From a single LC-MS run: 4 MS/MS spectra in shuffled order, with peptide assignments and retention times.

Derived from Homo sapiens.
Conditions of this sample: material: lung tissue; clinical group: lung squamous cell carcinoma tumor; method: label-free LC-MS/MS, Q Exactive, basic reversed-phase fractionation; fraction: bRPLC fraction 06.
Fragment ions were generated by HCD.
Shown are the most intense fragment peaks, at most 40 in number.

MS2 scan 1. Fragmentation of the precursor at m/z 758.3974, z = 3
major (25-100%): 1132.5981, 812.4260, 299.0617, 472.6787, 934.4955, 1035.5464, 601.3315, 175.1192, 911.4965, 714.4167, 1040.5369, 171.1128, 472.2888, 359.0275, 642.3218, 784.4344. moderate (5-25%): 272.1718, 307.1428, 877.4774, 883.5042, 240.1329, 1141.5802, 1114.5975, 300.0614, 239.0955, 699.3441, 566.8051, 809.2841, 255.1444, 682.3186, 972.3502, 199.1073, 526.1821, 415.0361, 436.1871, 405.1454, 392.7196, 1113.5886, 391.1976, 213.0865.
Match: QERLDGLVETPTGYIESLPR
Assignment confidence: 99%
Peak identities:
171.1128: GL internal
175.1192: y1
199.1073: TP internal
255.1444: y2-NH3
272.1718: y2
472.2888: y4
566.8051: y10++
601.3315: y5
642.3218: b5
682.3186: b6-NH3
699.3441: b6
714.4167: y6
784.4344: a7
812.4260: b7
877.4774: y7
883.5042: a8
911.4965: b8
934.4955: y8
1035.5464: y9
1040.5369: b9
1113.5886: a10
1114.5975: y10-H2O
1132.5981: y10
1141.5802: b10
RT: 44.0 min

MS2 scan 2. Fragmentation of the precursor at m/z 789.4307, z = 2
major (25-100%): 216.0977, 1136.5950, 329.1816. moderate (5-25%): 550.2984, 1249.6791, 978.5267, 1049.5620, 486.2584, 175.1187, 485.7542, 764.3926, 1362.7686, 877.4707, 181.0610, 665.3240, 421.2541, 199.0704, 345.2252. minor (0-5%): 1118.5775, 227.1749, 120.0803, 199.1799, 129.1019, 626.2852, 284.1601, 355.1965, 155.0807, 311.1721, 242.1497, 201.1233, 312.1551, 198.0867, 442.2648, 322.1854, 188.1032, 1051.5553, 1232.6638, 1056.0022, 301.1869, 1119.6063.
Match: SQLLSATLVDEVFR
Assignment confidence: 99%
Peak identities:
120.0803: Imm-F
175.1187: y1
188.1032: a2
198.0867: b2-H2O
199.0704: b2-NH3
199.1799: LL-CO internal
201.1233: LS internal
216.0977: b2
227.1749: LL internal
242.1497: QL internal
301.1869: a3
311.1721: b3-H2O
312.1551: b3-NH3
322.1854: y2
329.1816: b3
421.2541: y3
442.2648: b4
550.2984: y4
665.3240: y5
764.3926: y6
877.4707: y7
978.5267: y8
1049.5620: y9
1118.5775: y10-H2O
1136.5950: y10
1249.6791: y11
1362.7686: y12
RT: 59.6 min

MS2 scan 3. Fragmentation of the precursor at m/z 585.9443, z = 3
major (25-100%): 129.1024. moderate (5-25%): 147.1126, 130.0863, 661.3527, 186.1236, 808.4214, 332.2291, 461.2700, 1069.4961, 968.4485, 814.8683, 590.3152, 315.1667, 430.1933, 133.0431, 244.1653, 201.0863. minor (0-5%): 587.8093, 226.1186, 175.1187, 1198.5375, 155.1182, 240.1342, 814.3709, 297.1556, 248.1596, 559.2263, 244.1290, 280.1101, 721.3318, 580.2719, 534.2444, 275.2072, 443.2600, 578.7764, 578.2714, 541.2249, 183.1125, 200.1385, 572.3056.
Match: KADDKETC(cam)FAEEGKK
Assignment confidence: 99%
Peak identities:
129.1024: y1-H2O
130.0863: y1-NH3
133.0431: Imm-C(cam)
147.1126: y1
183.1125: b2-NH3
186.1236: GK internal
200.1385: b2
201.0863: AE internal
244.1290: DK internal
275.2072: y2
297.1556: b3-H2O
315.1667: b3
332.2291: y3
430.1933: b4
443.2600: y4-H2O
461.2700: y4
572.3056: y5-H2O
580.2719: prec-NH3+++
590.3152: y5
661.3527: y6
721.3318: y12++
808.4214: y7
814.3709: y14++
814.8683: y14++ M+1
968.4485: y8
1069.4961: y9
1198.5375: y10
RT: 14.6 min

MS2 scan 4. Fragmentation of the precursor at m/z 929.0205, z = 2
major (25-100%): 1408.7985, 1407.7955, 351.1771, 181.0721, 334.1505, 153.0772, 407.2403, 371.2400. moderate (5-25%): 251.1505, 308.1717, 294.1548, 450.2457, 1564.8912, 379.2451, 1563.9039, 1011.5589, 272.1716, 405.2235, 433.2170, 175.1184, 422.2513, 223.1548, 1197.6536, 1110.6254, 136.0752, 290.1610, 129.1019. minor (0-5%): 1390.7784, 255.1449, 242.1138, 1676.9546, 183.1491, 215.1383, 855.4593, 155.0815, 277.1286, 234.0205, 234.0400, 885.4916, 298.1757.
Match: (carb)-HLGVPLSVGVQLQDVPR
Assignment confidence: 99%
Peak identities:
153.0772: a1
175.1184: y1
181.0721: b1
255.1449: y2-NH3
272.1716: y2
294.1548: b2
298.1757: PLS internal
351.1771: b3
371.2400: y3
422.2513: a4
450.2457: b4
855.4593: y7
885.4916: b9-H2O
1011.5589: y9
1110.6254: y10
1197.6536: y11
1390.7784: y13-NH3
1407.7955: y13
1408.7985: y13 M+1
1676.9546: y16
RT: 47.5 min